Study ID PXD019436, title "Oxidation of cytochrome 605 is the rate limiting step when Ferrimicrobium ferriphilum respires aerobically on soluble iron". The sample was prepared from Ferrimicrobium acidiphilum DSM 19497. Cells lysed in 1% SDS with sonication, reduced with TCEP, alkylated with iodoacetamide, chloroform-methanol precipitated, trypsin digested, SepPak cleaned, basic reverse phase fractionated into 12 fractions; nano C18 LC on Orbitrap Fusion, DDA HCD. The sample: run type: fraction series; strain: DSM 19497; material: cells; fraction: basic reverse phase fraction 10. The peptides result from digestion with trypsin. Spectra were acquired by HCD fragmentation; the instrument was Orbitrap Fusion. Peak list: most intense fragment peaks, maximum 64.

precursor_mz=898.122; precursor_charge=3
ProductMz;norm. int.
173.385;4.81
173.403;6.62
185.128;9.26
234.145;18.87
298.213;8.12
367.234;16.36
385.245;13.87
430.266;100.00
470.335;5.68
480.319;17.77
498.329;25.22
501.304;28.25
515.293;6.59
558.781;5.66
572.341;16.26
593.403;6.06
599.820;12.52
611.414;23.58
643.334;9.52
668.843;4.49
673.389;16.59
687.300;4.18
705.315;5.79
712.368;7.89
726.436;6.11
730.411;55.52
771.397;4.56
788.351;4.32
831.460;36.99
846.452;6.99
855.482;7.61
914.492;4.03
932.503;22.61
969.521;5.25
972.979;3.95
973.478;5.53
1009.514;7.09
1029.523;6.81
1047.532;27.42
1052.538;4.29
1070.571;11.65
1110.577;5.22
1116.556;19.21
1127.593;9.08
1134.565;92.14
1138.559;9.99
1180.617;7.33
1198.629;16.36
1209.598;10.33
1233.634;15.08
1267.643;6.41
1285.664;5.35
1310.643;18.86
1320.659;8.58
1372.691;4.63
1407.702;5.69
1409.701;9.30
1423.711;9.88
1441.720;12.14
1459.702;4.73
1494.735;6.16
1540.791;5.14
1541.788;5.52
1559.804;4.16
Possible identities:
1. LALSLIDENTGASSSVSDTTGTAAPVSK (confident, 99%)
PTMs: none | Matched intensity: 81% | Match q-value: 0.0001 | From protein: Polyribonucleotide nucleotidyltransferase (pnp, A0A0D8FYI0) | Taxon: Ferrimicrobium acidiphilum | Measured neutral mass: 2691.344 Da
Annotation:
185.128: b2
234.145: y2
298.213: b3
367.234: b4-H2O
385.245: b4
430.266: y4
470.335: a5
480.319: b5-H2O
498.329: b5
501.304: y5
558.781: y12-H2O²⁺
572.341: y6
593.403: b6-H2O
611.414: b6
673.389: y7
726.436: b7
730.411: y8
831.460: y9
855.482: b8
914.492: y10-H2O
932.503: y10
969.521: b9
1029.523: y11-H2O
1047.532: y11
1070.571: b10
1110.577: b11-NH3
1116.556: y12-H2O
1127.593: b11
1134.565: y12
1180.617: b12-H2O
1198.629: b12
1233.634: y13
1267.643: b13-H2O
1285.664: b13
1320.659: y14
1372.691: b14
1407.702: y15
1441.720: b15-H2O
1494.735: y16
1540.791: b16-H2O
1541.788: b16-H2O 13C
Looks chimeric with: GSGWVTAEYAM[Oxidation]LPAATR [z=2] - y5 515.293, y8 846.452, y9 1009.514, y10 1138.559, y11 1209.598, y12 1310.643, y13 1409.701